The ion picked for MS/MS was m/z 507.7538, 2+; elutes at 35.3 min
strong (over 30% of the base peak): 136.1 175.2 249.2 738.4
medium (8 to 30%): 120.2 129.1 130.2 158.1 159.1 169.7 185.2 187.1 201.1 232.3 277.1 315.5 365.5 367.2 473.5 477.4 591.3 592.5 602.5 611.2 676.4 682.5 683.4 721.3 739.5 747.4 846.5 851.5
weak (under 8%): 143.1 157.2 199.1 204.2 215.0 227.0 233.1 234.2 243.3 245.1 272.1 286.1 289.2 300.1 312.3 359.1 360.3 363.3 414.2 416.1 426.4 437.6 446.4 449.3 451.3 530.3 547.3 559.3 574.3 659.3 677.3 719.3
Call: YLFNNTSR
Conf.: 99%
Modifications: none; Mass error: +0.0 ppm; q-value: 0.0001; Measured neutral mass: 1013.493 Da; Stretches of unproven order: T6-S7
Fragment assignments: [(175.2, "y(1)"), (363.3, "y(3)"), (477.4, "y(4)"), (591.3, "y(5)"), (738.4, "y(6)"), (851.5, "y(7)"), (426.4, "y(7)^2"), (277.1, "b(2)"), (157.2, "y(1)-H2O"), (158.1, "y(1)-NH3"), (245.1, "y(2)-NH3"), (574.3, "y(5)-NH3"), (721.3, "y(6)-NH3"), (249.2, "a(2)"), (120.2, "Imm-F"), (739.5, "y(6) 13C")]

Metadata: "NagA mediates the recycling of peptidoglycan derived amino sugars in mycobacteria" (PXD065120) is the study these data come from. Taxonomy: Mycolicibacterium smegmatis. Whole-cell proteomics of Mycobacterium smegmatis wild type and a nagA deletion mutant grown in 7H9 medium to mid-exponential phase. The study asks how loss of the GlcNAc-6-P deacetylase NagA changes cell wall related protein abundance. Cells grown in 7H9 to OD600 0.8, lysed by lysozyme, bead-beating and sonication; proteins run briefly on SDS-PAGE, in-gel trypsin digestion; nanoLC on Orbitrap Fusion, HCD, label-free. Sample conditions: material: whole cells; medium: Middlebrook 7H9; time: mid-exponential phase (OD600 0.8); genotype: wild type. Protein digestion was performed with trypsin. Source instrument: Orbitrap Fusion. Expect fragment mass errors of up to 0.5 m/z.